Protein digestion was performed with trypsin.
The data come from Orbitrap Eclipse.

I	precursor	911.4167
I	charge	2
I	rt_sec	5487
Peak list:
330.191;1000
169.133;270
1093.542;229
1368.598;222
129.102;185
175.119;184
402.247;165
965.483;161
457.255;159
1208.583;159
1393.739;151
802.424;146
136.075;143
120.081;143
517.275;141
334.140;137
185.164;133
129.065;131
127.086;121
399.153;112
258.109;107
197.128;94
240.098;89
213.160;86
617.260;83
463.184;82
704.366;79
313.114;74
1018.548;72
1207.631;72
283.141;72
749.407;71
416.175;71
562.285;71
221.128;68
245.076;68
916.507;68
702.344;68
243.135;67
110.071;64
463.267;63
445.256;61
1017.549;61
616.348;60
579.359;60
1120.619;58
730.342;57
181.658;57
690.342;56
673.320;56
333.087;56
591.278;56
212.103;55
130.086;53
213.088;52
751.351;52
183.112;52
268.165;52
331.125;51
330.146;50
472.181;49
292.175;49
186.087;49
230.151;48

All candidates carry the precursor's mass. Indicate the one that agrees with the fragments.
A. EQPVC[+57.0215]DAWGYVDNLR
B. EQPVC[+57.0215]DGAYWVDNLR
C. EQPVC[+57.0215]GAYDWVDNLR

B, peptide EQPVC[+57.0215]DGAYWVDNLR. The counts of b and y ions that match are 8 for A, 10 for B and 8 for C.

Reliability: confident
What each peak is:
  1093.542 y9
  1368.598 y11
  175.119 y1
  402.247 y3
  965.483 y7
  1208.583 y10
  802.424 y6
  136.075 Y immonium
  517.275 y4
  258.109 b2
  240.098 b2-H2O
  616.348 y5
  333.087 int. C[+57.0215]DG